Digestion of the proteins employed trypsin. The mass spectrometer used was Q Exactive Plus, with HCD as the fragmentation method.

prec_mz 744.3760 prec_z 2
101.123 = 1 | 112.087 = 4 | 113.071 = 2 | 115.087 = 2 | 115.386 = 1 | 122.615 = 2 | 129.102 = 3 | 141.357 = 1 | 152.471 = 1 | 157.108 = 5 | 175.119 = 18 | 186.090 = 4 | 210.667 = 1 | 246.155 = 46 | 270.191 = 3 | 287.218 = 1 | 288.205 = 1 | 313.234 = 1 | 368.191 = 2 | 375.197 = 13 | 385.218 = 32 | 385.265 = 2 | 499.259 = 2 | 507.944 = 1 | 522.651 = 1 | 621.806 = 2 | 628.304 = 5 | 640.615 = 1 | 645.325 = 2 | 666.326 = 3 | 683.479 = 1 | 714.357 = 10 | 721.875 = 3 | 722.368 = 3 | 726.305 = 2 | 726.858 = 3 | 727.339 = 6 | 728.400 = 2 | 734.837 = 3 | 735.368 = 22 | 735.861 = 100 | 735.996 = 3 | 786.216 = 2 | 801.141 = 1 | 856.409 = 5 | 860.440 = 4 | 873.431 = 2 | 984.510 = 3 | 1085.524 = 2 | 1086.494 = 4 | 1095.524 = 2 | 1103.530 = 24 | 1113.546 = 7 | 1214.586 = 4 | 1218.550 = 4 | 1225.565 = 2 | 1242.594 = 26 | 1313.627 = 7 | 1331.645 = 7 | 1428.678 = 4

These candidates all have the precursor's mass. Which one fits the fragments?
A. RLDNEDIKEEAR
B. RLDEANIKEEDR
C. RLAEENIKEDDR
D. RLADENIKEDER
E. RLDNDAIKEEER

Candidate A. Matching b and y ions: 18 for A, 8 for B, 6 for C, 6 for D and 9 for E.

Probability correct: 99%
Annotation: 735.861 (precursor-NH3++), 246.155 (y(2)+), 385.218 (b(3)+), 1242.594 (b(10)+), 1103.530 (y(9)+), 735.368 (precursor-H2O++), 175.119 (y(1)+), 375.197 (y(3)+), 1331.645 (y(11)+), 1113.546 (b(9)+), 1313.627 (b(11)+), 157.108 (y(1)-H2O+), 628.304 (b(5)+), 856.409 (b(7)+), 860.440 (y(7)+), 112.087 (immonium R-NH3), 1218.550 (y(10)+), 1086.494 (y(9)-NH3+), 984.510 (b(8)+), 270.191 (b(2)+), 666.326 (y(11)++), 621.806 (b(10)++), 726.305 (b(6)-NH3+), 1095.524 (b(9)-H2O+), 728.400 (y(6)-NH3+), 368.191 (b(3)-NH3+), 1085.524 (y(9)-H2O+), 1225.565 (b(10)-NH3+), 499.259 (b(4)+)